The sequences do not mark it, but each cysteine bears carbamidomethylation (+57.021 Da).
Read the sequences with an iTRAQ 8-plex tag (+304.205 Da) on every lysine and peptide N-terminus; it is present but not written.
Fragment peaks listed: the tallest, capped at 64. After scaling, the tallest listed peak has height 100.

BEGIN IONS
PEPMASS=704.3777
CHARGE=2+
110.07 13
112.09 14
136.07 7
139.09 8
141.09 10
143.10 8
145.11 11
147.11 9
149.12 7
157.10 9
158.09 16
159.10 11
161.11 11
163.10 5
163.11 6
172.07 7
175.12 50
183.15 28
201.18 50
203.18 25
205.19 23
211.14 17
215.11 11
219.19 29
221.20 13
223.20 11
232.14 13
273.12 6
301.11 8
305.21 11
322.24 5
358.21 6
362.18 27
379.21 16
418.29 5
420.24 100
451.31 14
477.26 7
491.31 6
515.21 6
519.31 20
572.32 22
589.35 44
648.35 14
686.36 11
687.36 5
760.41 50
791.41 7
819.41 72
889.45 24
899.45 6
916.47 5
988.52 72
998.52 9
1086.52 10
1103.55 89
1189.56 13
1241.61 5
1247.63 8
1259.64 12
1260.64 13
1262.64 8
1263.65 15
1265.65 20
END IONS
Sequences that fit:
#1 DVEGNPIFGR, almost certain, 99%
Chemical formula: C55[13C]7H98N17[15N]O19; Monoisotopic mass: 1406.7461 Da; Bond coverage: 8 of 9; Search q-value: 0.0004; Order not shown by the fragments: G4-N5
Peaks accounted for:
112.09 → R-NH3 immonium
158.09 → y1-NH3
172.07 → int(GN)
175.12 → y1
183.15 → int(PI-CO)
211.14 → int(PI)
215.11 → y2-NH3
232.14 → y2
301.11 → int(EGN)
358.21 → int(PIF)
362.18 → y3-NH3
379.21 → y3
420.24 → b1
491.31 → a2
519.31 → b2
572.32 → y5-NH3
589.35 → y5
648.35 → b3
686.36 → y6-NH3
687.36 → b4-H2O
760.41 → y7
819.41 → b5
889.45 → y8
899.45 → b6-NH3
916.47 → b6
988.52 → y9

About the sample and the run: This one is from Phaeodactylum tricornutum. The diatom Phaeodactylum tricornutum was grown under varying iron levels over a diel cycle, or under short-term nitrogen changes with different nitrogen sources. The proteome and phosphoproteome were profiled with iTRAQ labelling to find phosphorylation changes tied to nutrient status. The sample: material: cells. The digest was prepared with trypsin. Instrument of acquisition: LTQ Orbitrap Velos.